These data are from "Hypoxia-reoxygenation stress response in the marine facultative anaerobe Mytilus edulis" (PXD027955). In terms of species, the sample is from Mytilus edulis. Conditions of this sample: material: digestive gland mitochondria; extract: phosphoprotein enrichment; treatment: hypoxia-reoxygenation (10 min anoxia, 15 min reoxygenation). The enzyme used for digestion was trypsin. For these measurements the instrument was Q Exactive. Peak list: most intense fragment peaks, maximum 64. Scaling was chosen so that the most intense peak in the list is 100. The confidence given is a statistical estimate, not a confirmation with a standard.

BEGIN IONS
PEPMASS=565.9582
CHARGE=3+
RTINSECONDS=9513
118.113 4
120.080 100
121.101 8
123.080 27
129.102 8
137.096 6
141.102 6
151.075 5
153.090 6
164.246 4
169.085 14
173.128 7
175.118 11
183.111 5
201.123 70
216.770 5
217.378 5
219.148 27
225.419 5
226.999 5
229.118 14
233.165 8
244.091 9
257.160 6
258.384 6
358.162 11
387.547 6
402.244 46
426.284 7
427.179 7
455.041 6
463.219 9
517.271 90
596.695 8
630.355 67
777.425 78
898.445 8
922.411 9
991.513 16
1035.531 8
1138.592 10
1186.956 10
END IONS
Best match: DLESLFDVFLDQVR [high]
Modified residues: none
Formula: C77H118N18O25
Theoretical neutral mass: 1694.8516 Da
Precursor error: +0.7 ppm
Backbone bonds with an ion: 9 of 13
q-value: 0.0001
From protein: Multifunctional protein CAD (MEDL_37908, A0A8S3SSH5)
Location: 346-359
Fragment assignments:
immonium F	120.08
y1	175.12
a2	201.12
b2	229.12
internal-DQ	244.09
y2-NH3	257.16
b3	358.16
y3	402.24
b4-H2O	427.18
internal-SLFD	463.22
y4	517.27
y5	630.36
y6	777.43
y8	991.51
y9	1138.59